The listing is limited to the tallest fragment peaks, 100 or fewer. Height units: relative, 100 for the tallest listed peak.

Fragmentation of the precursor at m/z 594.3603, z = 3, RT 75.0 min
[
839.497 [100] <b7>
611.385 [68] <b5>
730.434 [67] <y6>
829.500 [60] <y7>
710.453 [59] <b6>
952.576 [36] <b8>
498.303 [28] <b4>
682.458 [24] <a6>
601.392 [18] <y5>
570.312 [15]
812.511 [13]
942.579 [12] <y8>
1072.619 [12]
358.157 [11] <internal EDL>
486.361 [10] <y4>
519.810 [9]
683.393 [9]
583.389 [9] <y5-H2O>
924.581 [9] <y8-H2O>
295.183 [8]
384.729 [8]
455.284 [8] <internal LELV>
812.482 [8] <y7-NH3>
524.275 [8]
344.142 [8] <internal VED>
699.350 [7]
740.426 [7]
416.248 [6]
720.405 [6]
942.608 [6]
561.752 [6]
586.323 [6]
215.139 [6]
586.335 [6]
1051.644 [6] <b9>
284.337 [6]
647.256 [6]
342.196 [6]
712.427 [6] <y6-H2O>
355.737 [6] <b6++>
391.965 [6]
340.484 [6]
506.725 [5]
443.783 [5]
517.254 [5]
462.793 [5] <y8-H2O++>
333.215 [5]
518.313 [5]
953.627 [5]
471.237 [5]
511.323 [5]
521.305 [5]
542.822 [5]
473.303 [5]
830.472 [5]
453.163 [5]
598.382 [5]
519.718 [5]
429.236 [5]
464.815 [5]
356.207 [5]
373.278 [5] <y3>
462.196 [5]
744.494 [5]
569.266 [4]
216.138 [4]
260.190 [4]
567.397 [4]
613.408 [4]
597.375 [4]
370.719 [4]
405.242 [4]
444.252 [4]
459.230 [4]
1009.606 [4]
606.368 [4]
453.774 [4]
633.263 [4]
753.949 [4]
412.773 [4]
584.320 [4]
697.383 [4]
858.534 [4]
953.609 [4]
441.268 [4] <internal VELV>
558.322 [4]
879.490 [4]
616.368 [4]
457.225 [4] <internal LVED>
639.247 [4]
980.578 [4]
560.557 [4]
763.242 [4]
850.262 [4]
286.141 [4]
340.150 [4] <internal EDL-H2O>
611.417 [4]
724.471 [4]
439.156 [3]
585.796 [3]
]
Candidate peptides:
1. VRLELVELVEDLLLK, probability 99%
Formula: C82H145N19O24
Precursor mass error: -6.7 ppm
Bond coverage: 9 of 14
From protein: TELO2-interacting protein 1 homolog (TTI1, O43156)
Residues: 306-320
Taxon: Homo sapiens
Observed mass: 1780.059 Da
Order not shown by the fragments: V1-E4, L13-K15

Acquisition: Source organism: Homo sapiens. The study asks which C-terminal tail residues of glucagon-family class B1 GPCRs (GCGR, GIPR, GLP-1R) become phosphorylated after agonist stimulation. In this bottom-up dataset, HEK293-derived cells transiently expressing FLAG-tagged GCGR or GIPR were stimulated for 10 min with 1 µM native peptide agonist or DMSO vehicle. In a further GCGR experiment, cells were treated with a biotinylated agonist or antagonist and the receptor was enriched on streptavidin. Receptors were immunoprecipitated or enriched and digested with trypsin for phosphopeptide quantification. FreeStyle 293-F lysates; anti-FLAG (or streptavidin) enrichment on AssayMap Bravo; reduction, alkylation, trypsin/Lys-C digest; nanoElute C18 80 min gradient on timsTOF Pro, DDA-PASEF and DIA-PASEF; Mascot search and Skyline quantification. Experimental condition: strain: FreeStyle 293-F; material: cells; treatment: glucagon (1-29); dose: 1 µM; time: 10 min. The proteins were cleaved with trypsin.